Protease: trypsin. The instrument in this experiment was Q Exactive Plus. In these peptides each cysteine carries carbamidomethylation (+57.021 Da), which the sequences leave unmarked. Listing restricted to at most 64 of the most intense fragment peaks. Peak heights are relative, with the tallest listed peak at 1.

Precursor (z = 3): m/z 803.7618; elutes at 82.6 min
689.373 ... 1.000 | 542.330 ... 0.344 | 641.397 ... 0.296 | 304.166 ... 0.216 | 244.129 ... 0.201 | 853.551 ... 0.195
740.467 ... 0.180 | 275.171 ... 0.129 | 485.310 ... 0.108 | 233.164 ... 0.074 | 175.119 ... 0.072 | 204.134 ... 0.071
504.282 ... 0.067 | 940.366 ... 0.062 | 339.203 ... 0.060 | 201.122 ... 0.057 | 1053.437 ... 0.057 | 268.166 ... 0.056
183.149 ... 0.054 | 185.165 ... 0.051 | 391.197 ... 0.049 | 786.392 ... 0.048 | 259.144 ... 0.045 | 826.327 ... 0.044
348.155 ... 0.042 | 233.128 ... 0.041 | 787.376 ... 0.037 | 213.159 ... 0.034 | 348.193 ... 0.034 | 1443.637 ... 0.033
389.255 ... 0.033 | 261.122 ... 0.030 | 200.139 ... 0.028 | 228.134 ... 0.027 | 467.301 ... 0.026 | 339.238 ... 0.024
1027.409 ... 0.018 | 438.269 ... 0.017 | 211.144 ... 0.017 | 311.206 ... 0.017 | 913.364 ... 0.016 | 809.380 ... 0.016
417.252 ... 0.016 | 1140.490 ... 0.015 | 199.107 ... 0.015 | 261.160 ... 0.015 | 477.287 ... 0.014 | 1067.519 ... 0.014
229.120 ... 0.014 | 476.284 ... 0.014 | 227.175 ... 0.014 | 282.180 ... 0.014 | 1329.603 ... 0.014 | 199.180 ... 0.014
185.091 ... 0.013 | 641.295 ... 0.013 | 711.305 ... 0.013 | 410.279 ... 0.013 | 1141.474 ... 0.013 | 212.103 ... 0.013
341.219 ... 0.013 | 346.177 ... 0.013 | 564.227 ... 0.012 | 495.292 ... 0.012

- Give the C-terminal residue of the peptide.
  K = lysine.

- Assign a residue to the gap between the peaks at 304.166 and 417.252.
  Peak-to-peak difference 113.086; matches leucine or isoleucine (L/I), residue mass 113.084.

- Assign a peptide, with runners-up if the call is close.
  1. GVFISPYSSEFDNILVVGPIAGK, high

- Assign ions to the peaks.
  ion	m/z
y2	204.134
y3	275.171
y5	485.310
y6	542.330
y7	641.397
y8	740.467
y9	853.551
b3	304.166
b4	417.252
b5	504.282
b12	1329.603
b13	1443.637
a4	389.255
a5	476.284
int(GPI)	268.166
int(PIA)	282.180
int(GPIA)	339.203
int(NIL)	341.219
int(SPY)	348.155
int(FIS)	348.193
int(PYSSE)	564.227

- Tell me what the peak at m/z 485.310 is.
  m/z 485.310: y5, the last 5 residues (PIAGK), charge 1+.

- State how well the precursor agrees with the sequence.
  A theoretical m/z of 803.7615 puts the error at +0.3 ppm.

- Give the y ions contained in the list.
  y2, y3, y5, y6, y7, y8 and y9.